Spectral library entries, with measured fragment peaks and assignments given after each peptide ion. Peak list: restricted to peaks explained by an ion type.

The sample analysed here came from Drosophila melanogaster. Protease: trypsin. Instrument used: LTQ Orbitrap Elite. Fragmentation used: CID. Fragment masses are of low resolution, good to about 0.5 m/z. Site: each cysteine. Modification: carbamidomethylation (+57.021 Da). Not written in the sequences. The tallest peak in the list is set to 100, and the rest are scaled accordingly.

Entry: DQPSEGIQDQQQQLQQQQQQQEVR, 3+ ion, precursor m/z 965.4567
531.33;27% [y4]  659.42;30% [y5]  727.52;28% [b7]  787.66;72% [y6]  835.24;57% [y13++]
855.41;30% [b8]  915.89;72% [y7]  970.63;34% [b9]  1043.61;75% [y8]  1084.97;80% [y17++]
1169.79;51% [y19++]  1171.67;30% [y9]  1226.73;49% [b11]  1311.52;100% [b22++]  1326.51;72% [y22++]
1351.92;29% [b23-H2O++]  1354.74;27% [b12]
Estimated probability: 0.99